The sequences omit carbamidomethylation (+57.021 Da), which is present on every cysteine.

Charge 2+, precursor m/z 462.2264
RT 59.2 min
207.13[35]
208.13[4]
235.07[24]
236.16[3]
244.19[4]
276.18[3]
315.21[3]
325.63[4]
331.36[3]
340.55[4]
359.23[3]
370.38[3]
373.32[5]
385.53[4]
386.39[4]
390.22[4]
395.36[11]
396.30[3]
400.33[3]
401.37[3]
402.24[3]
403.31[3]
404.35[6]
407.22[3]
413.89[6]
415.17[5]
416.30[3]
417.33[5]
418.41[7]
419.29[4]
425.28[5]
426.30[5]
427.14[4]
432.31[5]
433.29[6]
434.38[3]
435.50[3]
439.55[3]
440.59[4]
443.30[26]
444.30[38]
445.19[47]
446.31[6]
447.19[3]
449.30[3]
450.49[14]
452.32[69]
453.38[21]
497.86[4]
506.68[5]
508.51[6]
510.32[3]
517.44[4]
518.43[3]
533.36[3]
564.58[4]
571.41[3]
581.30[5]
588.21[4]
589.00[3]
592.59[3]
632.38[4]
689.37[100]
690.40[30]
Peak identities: 276.18 is y2 | 404.35 is y3 | 632.38 is y5 | 689.37 is y6 | 235.07 is b2 | 407.22 is b4 | 207.13 is a2 | 690.40 is y6+i
Peptide call: SFGDLQEK
Reliability: 75%

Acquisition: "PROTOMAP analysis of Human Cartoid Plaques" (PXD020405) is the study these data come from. Organism(s): Homo sapiens. Recorded for this sample: material: carotid atherosclerotic plaque tissue; clinical group: carotid atherosclerosis; method: SDS-PAGE in-gel tryptic digest, label-free LC-MS/MS; fraction: gel band 3. Digest: trypsin. Ions fragmented via CID. Expect fragment mass errors of up to 0.5 m/z.